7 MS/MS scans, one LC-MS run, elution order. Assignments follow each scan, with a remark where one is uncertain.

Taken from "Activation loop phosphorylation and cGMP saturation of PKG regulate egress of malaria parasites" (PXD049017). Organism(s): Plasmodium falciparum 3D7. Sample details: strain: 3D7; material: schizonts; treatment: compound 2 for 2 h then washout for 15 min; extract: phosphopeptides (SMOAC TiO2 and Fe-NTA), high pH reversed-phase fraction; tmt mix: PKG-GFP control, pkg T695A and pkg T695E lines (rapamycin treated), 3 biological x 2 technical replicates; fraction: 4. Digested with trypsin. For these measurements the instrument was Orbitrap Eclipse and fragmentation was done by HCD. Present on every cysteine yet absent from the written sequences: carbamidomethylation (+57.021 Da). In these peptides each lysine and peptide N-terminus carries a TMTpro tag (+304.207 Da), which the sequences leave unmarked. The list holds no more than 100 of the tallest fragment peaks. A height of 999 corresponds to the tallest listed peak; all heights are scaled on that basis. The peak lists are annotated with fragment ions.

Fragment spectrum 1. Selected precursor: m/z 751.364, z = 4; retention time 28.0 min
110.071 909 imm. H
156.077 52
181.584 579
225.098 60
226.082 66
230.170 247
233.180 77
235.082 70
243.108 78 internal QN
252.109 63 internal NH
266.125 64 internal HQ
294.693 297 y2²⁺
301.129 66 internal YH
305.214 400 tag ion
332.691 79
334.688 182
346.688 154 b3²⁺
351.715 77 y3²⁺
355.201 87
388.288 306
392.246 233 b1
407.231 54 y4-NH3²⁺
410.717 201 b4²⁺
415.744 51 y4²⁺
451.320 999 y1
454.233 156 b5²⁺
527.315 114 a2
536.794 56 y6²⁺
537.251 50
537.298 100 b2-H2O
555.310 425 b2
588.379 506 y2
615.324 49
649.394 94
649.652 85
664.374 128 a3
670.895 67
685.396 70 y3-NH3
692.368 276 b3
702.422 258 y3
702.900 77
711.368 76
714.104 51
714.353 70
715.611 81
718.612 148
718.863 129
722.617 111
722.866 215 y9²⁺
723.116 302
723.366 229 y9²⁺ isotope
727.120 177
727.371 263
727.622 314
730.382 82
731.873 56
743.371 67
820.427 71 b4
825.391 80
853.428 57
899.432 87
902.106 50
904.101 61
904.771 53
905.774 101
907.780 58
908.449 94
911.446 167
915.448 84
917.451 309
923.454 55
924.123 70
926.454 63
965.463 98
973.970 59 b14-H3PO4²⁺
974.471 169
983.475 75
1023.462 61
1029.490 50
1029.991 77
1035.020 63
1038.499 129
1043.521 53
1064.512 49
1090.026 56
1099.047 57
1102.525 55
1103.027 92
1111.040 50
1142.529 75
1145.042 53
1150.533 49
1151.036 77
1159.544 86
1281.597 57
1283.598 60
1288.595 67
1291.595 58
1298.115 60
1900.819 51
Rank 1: SYHQSSS(ph)LRQNEENQQNHK [weak] or SYHQSS(ph)SLRQNEENQQNHK [weak]
Positional isomers that this scan does not fully resolve.

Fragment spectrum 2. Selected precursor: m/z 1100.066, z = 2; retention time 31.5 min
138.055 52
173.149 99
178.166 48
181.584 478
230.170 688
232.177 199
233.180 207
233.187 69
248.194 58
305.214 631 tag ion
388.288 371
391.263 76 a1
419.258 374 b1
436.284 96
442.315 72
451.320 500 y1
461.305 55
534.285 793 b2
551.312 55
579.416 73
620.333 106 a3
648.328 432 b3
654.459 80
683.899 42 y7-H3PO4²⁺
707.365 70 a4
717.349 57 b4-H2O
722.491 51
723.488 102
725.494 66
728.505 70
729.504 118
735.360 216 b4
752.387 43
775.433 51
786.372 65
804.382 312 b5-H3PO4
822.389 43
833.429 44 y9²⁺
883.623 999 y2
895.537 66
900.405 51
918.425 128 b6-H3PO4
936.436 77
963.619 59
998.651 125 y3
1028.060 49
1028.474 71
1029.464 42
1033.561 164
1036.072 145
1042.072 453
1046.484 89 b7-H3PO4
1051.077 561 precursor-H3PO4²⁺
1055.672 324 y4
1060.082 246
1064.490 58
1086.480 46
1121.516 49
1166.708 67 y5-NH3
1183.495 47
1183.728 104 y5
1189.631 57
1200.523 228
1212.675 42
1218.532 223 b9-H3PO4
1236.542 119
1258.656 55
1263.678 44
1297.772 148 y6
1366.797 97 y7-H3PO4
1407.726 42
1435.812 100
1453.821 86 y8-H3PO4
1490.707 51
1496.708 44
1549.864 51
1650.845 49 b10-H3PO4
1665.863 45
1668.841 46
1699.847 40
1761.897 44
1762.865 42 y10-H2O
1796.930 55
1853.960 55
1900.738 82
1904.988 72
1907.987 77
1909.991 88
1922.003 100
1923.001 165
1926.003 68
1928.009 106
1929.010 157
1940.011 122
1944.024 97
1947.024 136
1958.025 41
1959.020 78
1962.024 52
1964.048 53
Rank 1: NDNSS(ph)NQGDKK [very strong]

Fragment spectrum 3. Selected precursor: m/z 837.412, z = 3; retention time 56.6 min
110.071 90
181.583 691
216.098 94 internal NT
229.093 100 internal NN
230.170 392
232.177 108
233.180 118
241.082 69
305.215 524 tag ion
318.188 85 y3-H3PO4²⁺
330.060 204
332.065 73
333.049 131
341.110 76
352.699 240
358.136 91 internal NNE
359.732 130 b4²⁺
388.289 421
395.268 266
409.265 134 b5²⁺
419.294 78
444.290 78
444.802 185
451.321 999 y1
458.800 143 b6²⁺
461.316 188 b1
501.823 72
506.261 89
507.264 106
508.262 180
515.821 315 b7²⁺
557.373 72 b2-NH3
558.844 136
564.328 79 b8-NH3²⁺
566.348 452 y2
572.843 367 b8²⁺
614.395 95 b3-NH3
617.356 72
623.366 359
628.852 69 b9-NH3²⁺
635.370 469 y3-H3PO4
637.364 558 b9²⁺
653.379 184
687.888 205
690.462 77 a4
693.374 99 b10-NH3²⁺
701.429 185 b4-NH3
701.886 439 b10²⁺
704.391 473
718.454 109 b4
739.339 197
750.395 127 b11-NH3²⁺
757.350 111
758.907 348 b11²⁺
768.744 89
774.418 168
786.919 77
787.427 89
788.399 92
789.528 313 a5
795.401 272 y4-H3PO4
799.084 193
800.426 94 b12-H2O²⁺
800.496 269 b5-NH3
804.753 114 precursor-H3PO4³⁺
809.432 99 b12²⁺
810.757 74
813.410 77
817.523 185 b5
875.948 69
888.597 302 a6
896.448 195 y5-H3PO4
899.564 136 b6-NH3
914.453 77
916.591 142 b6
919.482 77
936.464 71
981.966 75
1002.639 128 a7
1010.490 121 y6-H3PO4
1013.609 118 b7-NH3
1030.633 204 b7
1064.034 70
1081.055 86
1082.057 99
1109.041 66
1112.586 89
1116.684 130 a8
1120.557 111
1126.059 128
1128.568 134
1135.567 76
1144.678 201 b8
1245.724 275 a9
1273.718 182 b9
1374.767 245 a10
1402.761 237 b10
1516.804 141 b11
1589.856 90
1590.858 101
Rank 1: RLGSVVNNEENTCS(ph)DK [weak] or RLGSVVNNEENT(ph)CSDK [weak]
Positional isomers that this scan does not fully resolve.

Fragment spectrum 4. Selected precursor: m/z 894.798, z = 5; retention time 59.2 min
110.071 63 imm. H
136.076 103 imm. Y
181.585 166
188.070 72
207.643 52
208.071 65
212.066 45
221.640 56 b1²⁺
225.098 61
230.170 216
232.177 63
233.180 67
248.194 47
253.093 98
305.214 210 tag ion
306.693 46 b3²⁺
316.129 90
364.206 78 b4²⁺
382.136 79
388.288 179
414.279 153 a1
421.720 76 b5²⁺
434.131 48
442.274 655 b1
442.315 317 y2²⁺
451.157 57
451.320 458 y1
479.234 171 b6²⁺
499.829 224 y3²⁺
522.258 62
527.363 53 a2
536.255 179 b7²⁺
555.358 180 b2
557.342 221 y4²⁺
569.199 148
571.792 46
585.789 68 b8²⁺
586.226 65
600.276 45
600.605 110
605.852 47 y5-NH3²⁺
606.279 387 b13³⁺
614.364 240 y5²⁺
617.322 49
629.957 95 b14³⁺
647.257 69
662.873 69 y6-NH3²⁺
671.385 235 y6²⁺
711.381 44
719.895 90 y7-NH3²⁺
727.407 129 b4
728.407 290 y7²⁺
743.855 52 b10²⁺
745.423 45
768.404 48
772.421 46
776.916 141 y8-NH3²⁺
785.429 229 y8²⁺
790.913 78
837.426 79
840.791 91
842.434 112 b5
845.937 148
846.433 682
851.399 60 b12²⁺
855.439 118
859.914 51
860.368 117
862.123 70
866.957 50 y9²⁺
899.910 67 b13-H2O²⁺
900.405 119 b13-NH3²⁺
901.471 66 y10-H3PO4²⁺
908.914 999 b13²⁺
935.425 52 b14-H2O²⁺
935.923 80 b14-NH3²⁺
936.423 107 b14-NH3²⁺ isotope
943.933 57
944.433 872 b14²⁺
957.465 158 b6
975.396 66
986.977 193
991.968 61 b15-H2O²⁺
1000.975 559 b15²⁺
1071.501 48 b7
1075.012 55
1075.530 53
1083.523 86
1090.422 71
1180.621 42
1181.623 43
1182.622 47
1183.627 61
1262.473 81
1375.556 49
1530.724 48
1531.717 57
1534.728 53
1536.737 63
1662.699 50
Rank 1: HIGDDDNVCRTNDAICS(ph)NES(ph)YNNNNDDKK [strong]

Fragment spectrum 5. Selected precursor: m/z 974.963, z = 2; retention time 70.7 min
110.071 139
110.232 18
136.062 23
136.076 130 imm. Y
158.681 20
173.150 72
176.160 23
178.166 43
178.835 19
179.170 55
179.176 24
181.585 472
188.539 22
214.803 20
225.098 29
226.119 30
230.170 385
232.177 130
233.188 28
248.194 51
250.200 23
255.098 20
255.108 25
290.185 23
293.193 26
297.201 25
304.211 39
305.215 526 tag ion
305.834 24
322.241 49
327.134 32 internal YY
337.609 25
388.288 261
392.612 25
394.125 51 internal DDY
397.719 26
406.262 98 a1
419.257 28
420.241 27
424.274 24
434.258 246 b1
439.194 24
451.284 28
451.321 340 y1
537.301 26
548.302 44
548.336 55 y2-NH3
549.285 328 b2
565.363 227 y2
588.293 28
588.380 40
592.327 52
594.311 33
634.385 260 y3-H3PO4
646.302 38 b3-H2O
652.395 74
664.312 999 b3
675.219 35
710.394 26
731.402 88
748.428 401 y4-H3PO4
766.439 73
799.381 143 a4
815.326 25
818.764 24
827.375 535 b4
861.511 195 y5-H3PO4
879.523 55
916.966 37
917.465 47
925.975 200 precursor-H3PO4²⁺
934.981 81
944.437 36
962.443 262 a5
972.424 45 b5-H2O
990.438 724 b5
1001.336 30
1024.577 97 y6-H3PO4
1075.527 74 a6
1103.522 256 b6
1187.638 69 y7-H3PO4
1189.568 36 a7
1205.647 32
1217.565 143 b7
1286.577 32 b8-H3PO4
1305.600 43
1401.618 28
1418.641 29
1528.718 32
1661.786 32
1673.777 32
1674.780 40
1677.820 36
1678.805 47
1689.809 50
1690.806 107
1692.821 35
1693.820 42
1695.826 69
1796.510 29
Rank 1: EDDYYINS(ph)NK [very strong]

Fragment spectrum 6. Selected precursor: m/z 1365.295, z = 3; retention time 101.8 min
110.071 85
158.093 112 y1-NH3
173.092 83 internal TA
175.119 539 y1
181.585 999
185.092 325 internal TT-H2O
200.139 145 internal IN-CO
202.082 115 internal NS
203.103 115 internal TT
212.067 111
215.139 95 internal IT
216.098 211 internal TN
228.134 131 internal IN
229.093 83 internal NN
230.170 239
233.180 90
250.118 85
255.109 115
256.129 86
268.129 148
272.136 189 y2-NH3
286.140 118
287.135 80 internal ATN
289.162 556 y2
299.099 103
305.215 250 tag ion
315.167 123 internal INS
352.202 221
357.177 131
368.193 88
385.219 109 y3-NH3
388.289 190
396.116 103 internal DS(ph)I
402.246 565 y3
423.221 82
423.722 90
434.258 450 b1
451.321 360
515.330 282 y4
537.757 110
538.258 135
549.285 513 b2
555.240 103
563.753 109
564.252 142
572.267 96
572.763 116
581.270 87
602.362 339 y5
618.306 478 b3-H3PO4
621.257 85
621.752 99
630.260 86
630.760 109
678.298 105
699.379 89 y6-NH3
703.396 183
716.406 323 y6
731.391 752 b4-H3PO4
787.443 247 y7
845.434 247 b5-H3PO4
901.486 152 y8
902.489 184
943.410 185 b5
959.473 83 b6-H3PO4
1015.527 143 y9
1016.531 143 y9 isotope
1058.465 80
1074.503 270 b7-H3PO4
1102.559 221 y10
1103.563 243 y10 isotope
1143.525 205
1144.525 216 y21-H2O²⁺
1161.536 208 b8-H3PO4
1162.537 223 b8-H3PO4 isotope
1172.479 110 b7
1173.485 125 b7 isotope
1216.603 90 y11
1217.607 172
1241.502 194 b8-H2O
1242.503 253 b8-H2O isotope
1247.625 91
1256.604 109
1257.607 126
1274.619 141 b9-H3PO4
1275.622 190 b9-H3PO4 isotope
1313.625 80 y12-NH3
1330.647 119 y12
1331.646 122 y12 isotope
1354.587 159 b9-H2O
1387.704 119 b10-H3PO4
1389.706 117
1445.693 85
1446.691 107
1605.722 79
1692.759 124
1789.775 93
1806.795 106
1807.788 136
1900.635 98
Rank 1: EDS(ph)INNDSIITTTTATNINSCNNNSNNANSLLNR [very strong]

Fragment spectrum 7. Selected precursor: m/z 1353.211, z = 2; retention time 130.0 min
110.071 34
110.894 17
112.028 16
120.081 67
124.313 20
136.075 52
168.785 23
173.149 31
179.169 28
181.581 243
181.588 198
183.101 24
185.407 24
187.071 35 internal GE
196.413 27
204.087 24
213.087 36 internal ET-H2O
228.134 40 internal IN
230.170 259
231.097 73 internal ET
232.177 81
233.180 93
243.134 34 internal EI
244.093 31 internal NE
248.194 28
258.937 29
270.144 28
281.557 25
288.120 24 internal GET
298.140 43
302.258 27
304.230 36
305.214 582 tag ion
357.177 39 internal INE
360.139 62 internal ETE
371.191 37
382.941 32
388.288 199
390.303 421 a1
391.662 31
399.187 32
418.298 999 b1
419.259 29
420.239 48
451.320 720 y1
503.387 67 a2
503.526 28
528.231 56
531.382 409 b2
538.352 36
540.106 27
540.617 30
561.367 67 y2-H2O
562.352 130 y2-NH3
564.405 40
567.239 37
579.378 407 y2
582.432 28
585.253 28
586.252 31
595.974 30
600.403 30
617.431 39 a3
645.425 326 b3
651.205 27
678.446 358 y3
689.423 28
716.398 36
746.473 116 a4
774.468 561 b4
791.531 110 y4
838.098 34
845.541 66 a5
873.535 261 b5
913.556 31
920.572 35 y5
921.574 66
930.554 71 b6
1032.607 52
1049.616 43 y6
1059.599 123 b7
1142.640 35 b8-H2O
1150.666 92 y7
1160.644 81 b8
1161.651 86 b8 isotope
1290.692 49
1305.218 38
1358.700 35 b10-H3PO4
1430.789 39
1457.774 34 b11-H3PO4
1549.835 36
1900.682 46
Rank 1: LINEVGETES(ph)VTEEIVQK [very strong]